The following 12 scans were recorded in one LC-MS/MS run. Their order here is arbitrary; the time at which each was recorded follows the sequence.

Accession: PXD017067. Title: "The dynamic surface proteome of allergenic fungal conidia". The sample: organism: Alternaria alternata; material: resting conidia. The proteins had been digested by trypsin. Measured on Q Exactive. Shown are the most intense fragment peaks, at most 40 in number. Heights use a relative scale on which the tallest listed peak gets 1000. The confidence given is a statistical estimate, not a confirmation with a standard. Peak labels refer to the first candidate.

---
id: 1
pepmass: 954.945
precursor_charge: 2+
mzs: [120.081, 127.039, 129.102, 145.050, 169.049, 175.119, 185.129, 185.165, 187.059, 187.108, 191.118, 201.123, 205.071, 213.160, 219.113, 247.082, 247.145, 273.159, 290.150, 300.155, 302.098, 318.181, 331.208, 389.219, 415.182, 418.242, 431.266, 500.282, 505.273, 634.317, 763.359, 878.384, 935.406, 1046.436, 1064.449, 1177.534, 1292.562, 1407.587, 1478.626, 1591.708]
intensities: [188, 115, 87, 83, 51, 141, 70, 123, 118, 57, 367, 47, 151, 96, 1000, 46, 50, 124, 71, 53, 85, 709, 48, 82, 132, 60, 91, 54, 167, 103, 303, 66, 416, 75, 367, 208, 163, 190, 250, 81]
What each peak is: y1 +R at 175.119, y3 +GV at 331.208, y4 +S at 418.242, y5 +S at 505.273, y6 +E at 634.317, y7 +E at 763.359, y8 +D at 878.384, y9 +G at 935.406, y10 +E at 1064.449, y11 +I at 1177.534, y12 +D at 1292.562, y13 +D at 1407.587, y14 +A at 1478.626, y15 +I at 1591.708, b2 +AF at 219.113, b3 +V at 318.181, b4 +I at 431.266, y10-H2O at 1046.436, a2 at 191.118, internal-IA at 185.129, internal-VI-CO at 185.165, internal-VI at 213.160, internal-FV at 247.145, internal-IAD at 300.155, internal-ADD at 302.098, internal-IADD at 415.182, imm(F) at 120.081
Best match: AFVIADDIEGDEESSGVR
P(correct): 99%
Other possibilities: none in contention
Eluted at 39.0 min

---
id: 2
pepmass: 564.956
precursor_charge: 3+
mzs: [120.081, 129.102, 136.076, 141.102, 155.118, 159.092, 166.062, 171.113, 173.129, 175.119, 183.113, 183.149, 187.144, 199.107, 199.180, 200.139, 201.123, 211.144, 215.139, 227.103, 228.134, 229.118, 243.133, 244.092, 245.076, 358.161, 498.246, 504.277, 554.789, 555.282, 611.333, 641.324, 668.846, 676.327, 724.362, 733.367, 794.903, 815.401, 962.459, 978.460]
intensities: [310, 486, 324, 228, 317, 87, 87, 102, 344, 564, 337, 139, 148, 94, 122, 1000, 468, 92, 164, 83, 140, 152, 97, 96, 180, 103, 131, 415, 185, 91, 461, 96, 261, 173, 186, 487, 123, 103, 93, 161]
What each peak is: y1 +R at 175.119, y4 +SLE at 504.277, y6 +GD at 676.327, y8^2 +YR at 498.246, y9^2 +L at 554.789, y10^2 +L at 611.333, y11^2 +D at 668.846, y12^2 +E at 733.367, b2 +NI at 228.134, y7-NH3 at 815.401, y8-NH3 at 978.460, y12-H2O^2 at 724.362, a2 at 200.139, internal-SL-CO at 173.129, internal-SL-H2O at 183.113, internal-SL at 201.123, internal-IE-CO at 215.139, internal-DL at 229.118, internal-IE at 243.133, internal-ED at 245.076, internal-IED at 358.161, imm(Y) at 136.076
Best match: NIEDLLYRGDSLER
P(correct): 99%
Other possibilities: none in contention
Eluted at 38.7 min

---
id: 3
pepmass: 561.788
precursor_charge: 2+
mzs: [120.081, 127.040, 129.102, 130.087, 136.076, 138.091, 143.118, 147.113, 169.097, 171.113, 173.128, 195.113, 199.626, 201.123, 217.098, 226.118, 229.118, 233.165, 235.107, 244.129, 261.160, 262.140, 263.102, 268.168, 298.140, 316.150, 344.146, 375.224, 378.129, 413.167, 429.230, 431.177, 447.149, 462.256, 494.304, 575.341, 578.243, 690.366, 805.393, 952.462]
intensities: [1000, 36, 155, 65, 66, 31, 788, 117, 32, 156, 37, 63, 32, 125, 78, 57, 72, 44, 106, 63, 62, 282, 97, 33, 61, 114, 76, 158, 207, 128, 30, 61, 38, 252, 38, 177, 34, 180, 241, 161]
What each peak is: y1 +K at 147.113, y2 +D at 262.140, y3 +L at 375.224, y4 +S at 462.256, y5 +L at 575.341, y6 +D at 690.366, y7 +D at 805.393, y8 +F at 952.462, b2 +GL at 171.113, y1-H2O at 129.102, y1-NH3 at 130.087, y2-H2O at 244.129, a2 at 143.118, internal-LS-CO at 173.128, internal-LS at 201.123, internal-DL at 229.118, internal-LF-CO at 233.165, internal-FD-CO at 235.107, internal-LF at 261.160, internal-FD at 263.102, internal-DLS-H2O at 298.140, internal-DLS at 316.150, internal-DDL at 344.146, internal-FDD at 378.129, internal-DDLS at 431.177, imm(F) at 120.081
Best match: GLFDDLSLDK
P(correct): 99%
Other possibilities: none in contention
Eluted at 44.8 min

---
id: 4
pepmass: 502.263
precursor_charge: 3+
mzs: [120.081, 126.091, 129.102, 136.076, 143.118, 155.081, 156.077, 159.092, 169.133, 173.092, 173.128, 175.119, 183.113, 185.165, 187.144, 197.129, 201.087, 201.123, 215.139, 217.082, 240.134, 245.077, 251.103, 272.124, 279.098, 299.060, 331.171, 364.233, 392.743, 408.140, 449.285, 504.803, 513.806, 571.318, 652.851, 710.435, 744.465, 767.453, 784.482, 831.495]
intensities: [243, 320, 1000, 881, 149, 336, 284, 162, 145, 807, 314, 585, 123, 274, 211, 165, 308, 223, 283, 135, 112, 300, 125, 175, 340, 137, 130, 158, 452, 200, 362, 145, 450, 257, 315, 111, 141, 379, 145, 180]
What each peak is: y1 +R at 175.119, y6^2 at 364.233, y7 +G at 784.482, y7^2 at 392.743, y8^2 +I at 449.285, y9^2 +E at 513.806, y10^2 +D at 571.318, y11^2 +Y at 652.851, b2 +AE at 201.087, y6-NH3 at 710.435, y7-NH3 at 767.453, y9-H2O^2 at 504.803, a2 at 173.092, internal-GP at 155.081, internal-SI-CO at 173.128, internal-SI-H2O at 183.113, internal-SI at 201.123, internal-DE-CO at 217.082, internal-DE at 245.077, internal-YD-CO at 251.103, internal-YD at 279.098, internal-EYD at 408.140, imm(Y) at 136.076
Best match: AEYDEIGPSIVRR
P(correct): 99%
Other possibilities: none in contention
Eluted at 27.3 min

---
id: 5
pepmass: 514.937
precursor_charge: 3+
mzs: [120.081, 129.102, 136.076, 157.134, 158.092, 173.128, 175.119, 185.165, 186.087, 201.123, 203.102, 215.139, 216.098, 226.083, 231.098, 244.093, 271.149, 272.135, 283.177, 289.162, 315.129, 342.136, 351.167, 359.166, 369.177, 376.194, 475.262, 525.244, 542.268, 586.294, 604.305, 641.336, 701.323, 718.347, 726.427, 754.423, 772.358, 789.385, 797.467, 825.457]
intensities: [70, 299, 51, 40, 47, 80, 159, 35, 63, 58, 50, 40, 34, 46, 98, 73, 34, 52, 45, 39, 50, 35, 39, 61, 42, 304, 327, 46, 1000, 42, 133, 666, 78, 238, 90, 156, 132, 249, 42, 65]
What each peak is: y1 +R at 175.119, y2 +N at 289.162, y3 +S at 376.194, y4 +V at 475.262, y5 +E at 604.305, y6 +N at 718.347, y7 +A at 789.385, b2 +NR at 271.149, b5 +GVD at 542.268, b6 +V at 641.336, b7 +I at 754.423, b8 +A at 825.457, y1-NH3 at 158.092, y2-NH3 at 272.135, y3-NH3 at 359.166, y5-H2O at 586.294, y6-NH3 at 701.323, y6-NH3^2 at 351.167, y7-NH3 at 772.358, b5-NH3 at 525.244, a7 at 726.427, a8 at 797.467, internal-AN at 186.087, internal-NE-CO at 216.098, internal-NE-H2O at 226.083, internal-NE at 244.093, internal-ANE at 315.129
Best match: NRGVDVIANEVSNR
P(correct): 99%
Other possibilities: none in contention
Eluted at 22.1 min

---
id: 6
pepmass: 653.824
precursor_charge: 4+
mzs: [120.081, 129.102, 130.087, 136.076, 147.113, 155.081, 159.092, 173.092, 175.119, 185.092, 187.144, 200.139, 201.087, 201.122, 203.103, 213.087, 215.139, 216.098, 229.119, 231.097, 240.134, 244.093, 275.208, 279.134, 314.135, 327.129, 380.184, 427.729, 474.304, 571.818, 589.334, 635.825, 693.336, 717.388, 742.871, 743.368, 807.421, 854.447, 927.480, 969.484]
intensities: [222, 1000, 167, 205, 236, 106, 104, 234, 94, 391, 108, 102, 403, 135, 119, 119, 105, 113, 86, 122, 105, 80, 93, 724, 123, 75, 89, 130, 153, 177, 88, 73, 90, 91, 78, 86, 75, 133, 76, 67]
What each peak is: y1 +K at 147.113, y2 +K at 275.208, y5 +GAA at 474.304, y6 +D at 589.334, y7 +Q at 717.388, y8 +H at 854.447, y8^2 at 427.729, y9 +D at 969.484, y12^2 +SLT at 635.825, y13^2 +D at 693.336, y14^2 +V at 742.871, b2 +[Acetyl]-AA at 185.092, b3 +E at 314.135, y1-H2O at 129.102, y1-NH3 at 130.087, internal-DGA at 244.093, y14^2 13C at 743.368
Best match: [Acetyl]-AAETENTLQKVDSLTDHQDGAAKK
P(correct): 99%
Other possibilities: none in contention
Eluted at 31.9 min

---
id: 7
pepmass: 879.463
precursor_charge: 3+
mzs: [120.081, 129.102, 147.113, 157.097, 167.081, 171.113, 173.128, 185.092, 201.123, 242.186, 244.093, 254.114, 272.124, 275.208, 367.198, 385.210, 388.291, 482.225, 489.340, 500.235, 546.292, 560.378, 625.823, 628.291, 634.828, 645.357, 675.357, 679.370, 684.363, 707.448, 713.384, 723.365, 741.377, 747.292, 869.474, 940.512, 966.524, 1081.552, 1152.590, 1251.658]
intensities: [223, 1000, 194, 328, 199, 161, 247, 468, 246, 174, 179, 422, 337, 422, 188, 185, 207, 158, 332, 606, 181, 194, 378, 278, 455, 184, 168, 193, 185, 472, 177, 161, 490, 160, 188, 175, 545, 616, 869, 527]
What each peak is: y1 +K at 147.113, y2 +K at 275.208, y3 +I at 388.291, y4 +T at 489.340, y5 +A at 560.378, y6 +F at 707.448, y9 +SGD at 966.524, y10 +D at 1081.552, y11 +A at 1152.590, y12 +V at 1251.658, b2 +PS at 185.092, b3 +S at 272.124, b4 +L at 385.210, b5 +D at 500.235, b6 +Q at 628.291, b7 +L at 741.377, b8 +K at 869.474, b9 +A at 940.512, y1-H2O at 129.102, b2-H2O at 167.081, b3-H2O at 254.114, b4-H2O at 367.198, b5-H2O at 482.225, b7-H2O at 723.365, b13-H2O^2 at 634.828, b14-H2O^2 at 684.363, a2 at 157.097, a7 at 713.384, internal-VA at 171.113, internal-SL-CO at 173.128, internal-SL at 201.123, internal-LK at 242.186, internal-DQ at 244.093, imm(F) at 120.081
Best match: PSSLDQLKASGTTVVADSGDFATIKK
P(correct): 99%
Other possibilities: none in contention
Eluted at 35.9 min

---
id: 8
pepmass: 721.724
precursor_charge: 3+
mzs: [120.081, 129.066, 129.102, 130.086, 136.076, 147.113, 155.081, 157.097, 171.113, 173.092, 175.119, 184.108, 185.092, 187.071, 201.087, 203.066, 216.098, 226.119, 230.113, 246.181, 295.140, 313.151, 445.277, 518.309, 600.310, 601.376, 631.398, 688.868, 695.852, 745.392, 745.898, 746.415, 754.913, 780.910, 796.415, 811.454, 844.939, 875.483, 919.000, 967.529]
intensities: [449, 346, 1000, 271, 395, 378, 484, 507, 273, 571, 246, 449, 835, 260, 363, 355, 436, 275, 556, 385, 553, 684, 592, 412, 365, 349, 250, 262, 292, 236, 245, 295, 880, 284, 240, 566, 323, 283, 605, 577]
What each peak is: y1 +K at 147.113, y2 +V at 246.181, y4 +AQ at 445.277, y14^2 at 754.913, y15^2 +I at 811.454, y16^2 +Q at 875.483, y17^2 +S at 919.000, y18^2 +P at 967.529, b2 +GA at 129.066, b3 +T at 230.113, y1-H2O at 129.102, y1-NH3 at 130.086, internal-PSQ-H2O at 295.140, internal-PSQ at 313.151
Best match: GATPSQIGEILRDSHGVAQVK
P(correct): 99%
Other possibilities: none in contention
Eluted at 33.1 min

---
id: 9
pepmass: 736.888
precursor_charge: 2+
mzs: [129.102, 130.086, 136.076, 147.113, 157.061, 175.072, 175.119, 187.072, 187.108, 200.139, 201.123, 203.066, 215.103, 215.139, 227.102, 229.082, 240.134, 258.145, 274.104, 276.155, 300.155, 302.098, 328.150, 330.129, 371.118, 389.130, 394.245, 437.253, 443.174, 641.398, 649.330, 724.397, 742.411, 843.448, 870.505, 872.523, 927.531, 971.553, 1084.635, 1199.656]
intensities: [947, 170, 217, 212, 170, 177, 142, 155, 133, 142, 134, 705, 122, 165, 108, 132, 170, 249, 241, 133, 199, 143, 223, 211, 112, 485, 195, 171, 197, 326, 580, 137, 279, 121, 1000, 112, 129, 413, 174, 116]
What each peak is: y1 +K at 147.113, y2 +E at 276.155, y7 at 870.505, y8 +T at 971.553, y9 +L at 1084.635, y10 +D at 1199.656, b2 +SD at 203.066, b3 +A at 274.104, b4 +D at 389.130, y1-H2O at 129.102, y1-NH3 at 130.086, y2-H2O at 258.145, b4-H2O at 371.118, a2 at 175.072, internal-DA at 187.072, internal-LT at 215.139, internal-PE at 227.102, internal-ADL at 300.155, internal-DAD at 302.098, internal-TPE at 328.150, internal-PERIVE at 724.397
Best match: SDADLTPERIVEK
P(correct): 90%
Other possibilities: none in contention
Eluted at 23.8 min

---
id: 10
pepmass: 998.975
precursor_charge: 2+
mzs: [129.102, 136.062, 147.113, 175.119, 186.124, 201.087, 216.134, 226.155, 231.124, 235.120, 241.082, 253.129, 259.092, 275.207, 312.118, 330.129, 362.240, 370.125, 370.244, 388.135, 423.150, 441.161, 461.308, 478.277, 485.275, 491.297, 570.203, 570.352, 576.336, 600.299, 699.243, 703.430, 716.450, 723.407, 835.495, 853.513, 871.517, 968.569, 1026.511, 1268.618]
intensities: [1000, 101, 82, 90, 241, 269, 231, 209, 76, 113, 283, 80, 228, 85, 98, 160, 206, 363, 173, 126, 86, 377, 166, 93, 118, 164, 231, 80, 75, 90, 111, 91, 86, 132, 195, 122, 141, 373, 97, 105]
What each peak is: y1 +K at 147.113, y2 +K at 275.207, y3 +S at 362.240, y4 +V at 461.308, y5 +D at 576.336, y6 +F at 723.407, y9 +STD at 1026.511, y12 +GNA at 1268.618, b4 at 370.244, b5 +D at 485.275, b6 +D at 600.299, y1-H2O at 129.102
Best match: IGKADDEGNASTDFDVSKK
P(correct): 99%
Other possibilities: none in contention
Eluted at 14.3 min

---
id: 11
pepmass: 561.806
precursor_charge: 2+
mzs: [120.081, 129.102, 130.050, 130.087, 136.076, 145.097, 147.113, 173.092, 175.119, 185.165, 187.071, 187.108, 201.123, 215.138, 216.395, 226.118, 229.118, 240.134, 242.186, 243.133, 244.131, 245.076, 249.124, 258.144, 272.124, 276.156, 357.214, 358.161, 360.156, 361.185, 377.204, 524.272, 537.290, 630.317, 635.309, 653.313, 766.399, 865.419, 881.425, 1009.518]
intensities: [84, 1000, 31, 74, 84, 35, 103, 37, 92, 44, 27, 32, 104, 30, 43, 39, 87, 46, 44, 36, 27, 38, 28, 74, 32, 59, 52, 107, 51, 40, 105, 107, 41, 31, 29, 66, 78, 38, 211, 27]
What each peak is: y1 +K at 147.113, y2 +E at 276.156, y3 +T at 377.204, y4 +F at 524.272, y5 +E at 653.313, y6 +I at 766.399, y7 +D at 881.425, y8 +K at 1009.518, b2 +LK at 242.186, b3 +D at 357.214, y1-H2O at 129.102, y1-NH3 at 130.087, y2-H2O at 258.144, y5-H2O at 635.309, internal-DIE at 358.161, imm(F) at 120.081
Best match: LKDIEFTEK
P(correct): 99%
Other possibilities: none in contention
Eluted at 19.9 min

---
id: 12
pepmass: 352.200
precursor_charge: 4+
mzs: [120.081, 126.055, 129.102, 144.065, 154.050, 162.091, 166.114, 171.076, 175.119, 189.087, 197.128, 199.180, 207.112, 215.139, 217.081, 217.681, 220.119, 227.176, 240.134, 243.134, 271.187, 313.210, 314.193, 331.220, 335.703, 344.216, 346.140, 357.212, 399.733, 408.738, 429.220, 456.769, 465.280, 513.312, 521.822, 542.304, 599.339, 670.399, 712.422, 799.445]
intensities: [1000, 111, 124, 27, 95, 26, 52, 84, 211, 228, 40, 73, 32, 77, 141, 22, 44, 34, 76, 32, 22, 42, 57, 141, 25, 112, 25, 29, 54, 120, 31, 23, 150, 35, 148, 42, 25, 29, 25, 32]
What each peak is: y1 +R at 175.119, y2 +R at 331.220, y2^2 at 166.114, y5^2 +KID at 344.216, y6^2 +E at 408.738, y7^2 +L at 465.280, y8^2 +L at 521.822, y2-H2O at 313.210, y2-NH3 at 314.193, y3-NH3 at 429.220, y4-NH3 at 542.304, y5-NH3 at 670.399, y5-NH3^2 at 335.703, y6-NH3 at 799.445, y6-H2O^2 at 399.733, y7-NH3^2 at 456.769, y8-NH3^2 at 513.312, b3-H2O at 346.140, a2 at 207.112, internal-SE-CO at 189.087, internal-LL-CO at 199.180, internal-EL-CO at 215.139, internal-SE at 217.081, internal-LL at 227.176, internal-EL at 243.134, internal-KID at 357.212, imm(F) at 120.081
Best match: FSELLEKIDRR
P(correct): 99%
Other possibilities: none in contention
Eluted at 24.8 min